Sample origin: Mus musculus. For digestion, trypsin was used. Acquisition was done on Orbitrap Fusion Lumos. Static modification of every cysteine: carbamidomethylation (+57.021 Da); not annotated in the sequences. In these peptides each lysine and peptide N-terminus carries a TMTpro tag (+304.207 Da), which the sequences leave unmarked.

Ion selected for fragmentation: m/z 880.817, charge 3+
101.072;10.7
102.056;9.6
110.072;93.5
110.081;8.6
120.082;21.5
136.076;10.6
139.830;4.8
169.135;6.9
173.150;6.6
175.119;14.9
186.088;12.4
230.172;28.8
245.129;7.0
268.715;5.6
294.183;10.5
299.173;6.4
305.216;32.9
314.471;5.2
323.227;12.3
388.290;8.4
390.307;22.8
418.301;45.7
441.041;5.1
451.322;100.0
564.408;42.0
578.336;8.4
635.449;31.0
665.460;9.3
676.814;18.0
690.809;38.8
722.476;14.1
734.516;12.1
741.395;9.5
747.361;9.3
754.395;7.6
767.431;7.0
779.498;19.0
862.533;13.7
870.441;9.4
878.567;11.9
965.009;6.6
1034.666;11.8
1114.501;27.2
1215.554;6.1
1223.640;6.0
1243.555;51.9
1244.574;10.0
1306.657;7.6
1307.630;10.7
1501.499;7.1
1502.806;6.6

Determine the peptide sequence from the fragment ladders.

The precursor's neutral mass is 2639.429 Da, given m/z 880.817 and charge 3+.

From a start of water plus a proton (19.018), the y ions read from the C-terminal end:
y1 451.322: +432.304 = K(+304.21)
y2 564.408: +113.086 = L/I
y3 665.460: +101.052 = T
y4 722.476: +57.016 = G
y5 779.498: +57.022 = G
y6 878.567: +99.069 = V
y ion 1034.666: +156.099 = maybe R, or G + V; order not shown
Delta mass, final y ion to intact peptide (MH+): 1605.77 = a gap that this step does not resolve

Beginning at a proton (1.007), read the b ions from the N-terminus:
b1 418.301: +417.294 = L/I with the terminal +304.21
b2 578.336: +160.035 = C(+57.02)
b3 741.395: +163.059 = Y
b4 870.441: +129.046 = E
b6 1114.501: +244.060 = maybe D + E; order not shown
b7 1243.555: +129.054 = E

Across the two ladders, b 1243.555 to the complement of y 1034.666: 363.22 = a gap that this step does not resolve

Putting the steps together: LCYE<244.060>E<363.22><156.099>VGGTLK. This is not a full sequence. Mass does not tell L from I, so L stands for either.

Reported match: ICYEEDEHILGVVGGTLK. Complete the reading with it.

The gap of 244.060 is ED, calculated 244.070.
The gap of 363.22 is HIL, calculated 363.227.
The gap of 156.099 is GV, calculated 156.090.
The peptide's calculated mass is 2639.413 Da.

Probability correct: 99%
Fragment ions: {"102.056": "E immonium", "110.072": "H immonium", "136.076": "Y immonium", "305.216": "intact tag", "390.307": "a1", "418.301": "b1", "451.322": "y1", "564.408": "y2", "578.336": "b2", "665.460": "y3", "690.809": "b8 2+", "722.476": "y4", "741.395": "b3", "747.361": "b9 2+", "779.498": "y5", "870.441": "b4", "878.567": "y6", "1034.666": "y8", "1114.501": "b6", "1215.554": "a7", "1243.555": "b7"}